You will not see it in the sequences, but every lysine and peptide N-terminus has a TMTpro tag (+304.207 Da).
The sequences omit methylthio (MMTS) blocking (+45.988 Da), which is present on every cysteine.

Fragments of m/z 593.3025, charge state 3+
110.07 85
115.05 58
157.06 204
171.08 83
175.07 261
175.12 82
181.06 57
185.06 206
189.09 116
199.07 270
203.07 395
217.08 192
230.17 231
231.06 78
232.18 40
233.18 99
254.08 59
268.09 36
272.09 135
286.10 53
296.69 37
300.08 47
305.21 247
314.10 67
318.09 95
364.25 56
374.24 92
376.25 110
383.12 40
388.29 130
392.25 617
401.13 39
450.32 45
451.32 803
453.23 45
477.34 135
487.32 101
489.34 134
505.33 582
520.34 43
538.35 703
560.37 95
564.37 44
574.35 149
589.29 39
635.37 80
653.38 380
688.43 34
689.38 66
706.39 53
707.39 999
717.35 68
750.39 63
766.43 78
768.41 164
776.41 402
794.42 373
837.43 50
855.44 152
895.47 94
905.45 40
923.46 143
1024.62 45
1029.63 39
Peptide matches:
1) SLSDSESDDSK: very strong, 99%
Elemental formula: C60[13C]14H122N14[15N]4O31; Calculated mass: 1776.8874 Da; Precursor mass error: -1.0 ppm; Share of listed intensity explained: 78%; Cleavages seen: 9 of 10; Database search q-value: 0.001; Protein: Chromobox protein homolog 3 (CBX3, Q13185); Residues: 93-103; Observed mass: 1776.886 Da
Assigned peaks:
707.39 → b4+
451.32 → y1+
538.35 → y2+
392.25 → b1+
505.33 → b2+
776.41 → b5-H2O+
203.07 → internal SD
653.38 → y3+
794.42 → b5+
199.07 → internal SE-H2O
175.07 → internal SD-CO
305.21 → intact tag
185.06 → internal SD-H2O
217.08 → internal SE
768.41 → y4+
855.44 → y5+
574.35 → b3-H2O+
923.46 → b6+
477.34 → a2+
189.09 → internal SE-CO
487.32 → b2-H2O+
318.09 → internal SDD
895.47 → a6+
635.37 → y3-H2O+
766.43 → a5+
231.06 → internal DD
689.38 → b4-H2O+
750.39 → y4-H2O+
364.25 → a1+
837.43 → y5-H2O+
300.08 → internal SDD-H2O
564.37 → a3+
520.34 → y2-H2O+
905.45 → b6-H2O+

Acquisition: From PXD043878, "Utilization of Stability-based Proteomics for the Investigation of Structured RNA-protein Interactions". Species of origin: Homo sapiens. Sample conditions: strain: LNCaP; material: nuclear lysate. Digest: trypsin. Measured on Orbitrap Exploris 480 (HCD).